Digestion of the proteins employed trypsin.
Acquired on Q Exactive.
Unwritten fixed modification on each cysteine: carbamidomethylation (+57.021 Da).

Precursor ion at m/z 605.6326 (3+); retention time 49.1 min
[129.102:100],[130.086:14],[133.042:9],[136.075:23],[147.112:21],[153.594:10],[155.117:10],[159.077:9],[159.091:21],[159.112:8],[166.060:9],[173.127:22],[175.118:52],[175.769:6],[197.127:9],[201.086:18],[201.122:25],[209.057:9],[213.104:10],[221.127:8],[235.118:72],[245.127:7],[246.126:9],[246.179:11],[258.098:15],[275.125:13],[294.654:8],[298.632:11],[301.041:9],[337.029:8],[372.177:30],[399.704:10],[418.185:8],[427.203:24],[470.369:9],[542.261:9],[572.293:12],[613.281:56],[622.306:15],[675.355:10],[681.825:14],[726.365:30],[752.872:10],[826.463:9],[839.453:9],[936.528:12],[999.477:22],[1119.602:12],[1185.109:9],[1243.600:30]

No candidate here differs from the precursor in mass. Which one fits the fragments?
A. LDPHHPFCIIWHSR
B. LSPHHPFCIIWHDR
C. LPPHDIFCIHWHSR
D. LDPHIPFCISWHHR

Answer: B

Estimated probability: 0.99
Ion assignments: {"imm(C(cam))": 133.042, "imm(W)": 159.091, "a2": 173.127, "y1": 175.118, "b2": 201.122, "y4-NH3++": 298.632, "PHH internal": 372.177, "b7-H2O++": 399.704, "y3": 427.203, "b5": 572.293, "y4": 613.281, "y9++": 622.306, "y10-H2O++": 681.825, "y5": 726.365, "y6": 839.453, "y7": 999.477, "y9": 1243.600}